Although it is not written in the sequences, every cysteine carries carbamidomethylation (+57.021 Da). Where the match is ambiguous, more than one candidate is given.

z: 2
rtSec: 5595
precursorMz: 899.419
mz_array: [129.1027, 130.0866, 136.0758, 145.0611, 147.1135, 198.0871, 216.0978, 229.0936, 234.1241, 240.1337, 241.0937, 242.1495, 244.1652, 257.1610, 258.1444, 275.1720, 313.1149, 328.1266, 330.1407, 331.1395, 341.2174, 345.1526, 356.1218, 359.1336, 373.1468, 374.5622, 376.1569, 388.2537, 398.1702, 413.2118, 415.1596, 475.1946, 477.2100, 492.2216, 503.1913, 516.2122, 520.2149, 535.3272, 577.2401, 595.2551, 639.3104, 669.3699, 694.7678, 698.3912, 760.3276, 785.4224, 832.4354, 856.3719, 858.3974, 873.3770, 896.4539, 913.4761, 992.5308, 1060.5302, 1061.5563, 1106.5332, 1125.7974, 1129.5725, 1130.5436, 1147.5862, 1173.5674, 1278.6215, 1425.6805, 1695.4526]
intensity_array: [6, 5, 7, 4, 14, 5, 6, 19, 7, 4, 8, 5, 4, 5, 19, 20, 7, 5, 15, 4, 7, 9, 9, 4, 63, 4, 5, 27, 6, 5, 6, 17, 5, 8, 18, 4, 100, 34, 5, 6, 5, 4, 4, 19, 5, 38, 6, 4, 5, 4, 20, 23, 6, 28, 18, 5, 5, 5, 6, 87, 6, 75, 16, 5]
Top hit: (carb)-TNNFMSFQSYFLQK, very strong, 99%
Mods: carbamylation on the N-terminus | Calculated mass: 1796.8192 Da | Share of listed intensity explained: 78% | Cleavages seen: 12 of 13 | Protein: Transcription initiation factor TFIID subunit 2 (TAF2, Q6P1X5) | Location: 738-751 | Taxon: Homo sapiens
Fragment assignments:
129.1027	y1-H2O
130.0866	y1-NH3
136.0758	imm. Y
145.0611	b1
147.1135	y1
198.0871	internal-QS-H2O
216.0978	internal-QS
229.0936	internal-NN
241.0937	b2-H2O
242.1495	internal-LQ
257.1610	y2-H2O
258.1444	y2-NH3
275.1720	y2
345.1526	a3
356.1218	b3-NH3
373.1468	b3
388.2537	y3
398.1702	internal-SYF
492.2216	a4
503.1913	b4-NH3
520.2149	b4
535.3272	y4
698.3912	y5
785.4224	y6
896.4539	y7-NH3
913.4761	y7
1060.5302	y8
1129.5725	y9-H2O
1130.5436	y9-NH3
1147.5862	y9
1278.6215	y10
1425.6805	y11

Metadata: Species sampled: Homo sapiens. Experimental condition: strain: U2OS; treatment: hydroxyurea; time: 2 h; extract: His10-SUMO-2 conjugate purification (denaturing). Protease used: trypsin. Acquired with HCD fragmentation.